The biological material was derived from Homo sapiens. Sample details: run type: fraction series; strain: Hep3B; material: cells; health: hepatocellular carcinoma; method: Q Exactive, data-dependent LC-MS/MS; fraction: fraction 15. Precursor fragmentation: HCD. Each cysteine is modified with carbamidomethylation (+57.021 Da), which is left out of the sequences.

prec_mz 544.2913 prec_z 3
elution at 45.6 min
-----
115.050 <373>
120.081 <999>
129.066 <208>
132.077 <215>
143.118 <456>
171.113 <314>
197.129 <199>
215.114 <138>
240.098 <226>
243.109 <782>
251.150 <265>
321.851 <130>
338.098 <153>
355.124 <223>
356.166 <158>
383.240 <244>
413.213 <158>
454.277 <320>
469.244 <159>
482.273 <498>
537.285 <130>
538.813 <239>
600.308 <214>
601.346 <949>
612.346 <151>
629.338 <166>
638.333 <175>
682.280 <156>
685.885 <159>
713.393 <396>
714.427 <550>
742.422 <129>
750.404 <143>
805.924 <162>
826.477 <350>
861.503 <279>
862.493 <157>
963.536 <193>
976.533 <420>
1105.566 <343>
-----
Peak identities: 383.240 y3; 454.277 y4; 601.346 y5; 714.427 y6; 861.503 y7; 976.533 y8; 1105.566 y9; 638.333 y11 2+; 115.050 b2; 243.109 b3; 413.213 b5; 629.338 y11-H2O 2+; 685.885 y12-H2O 2+; 750.404 y13-NH3 2+; 215.114 a3; 143.118 internal IG-CO; 171.113 internal IG; 120.081 immonium F
Peptide call: GGQIGLEDFIFAHVK
Certainty: 65%
Competing matches: GGQLGLEDFIFAHVK [30%]
Mass alone cannot separate the I and L versions.
Observed mass: 1629.852 Da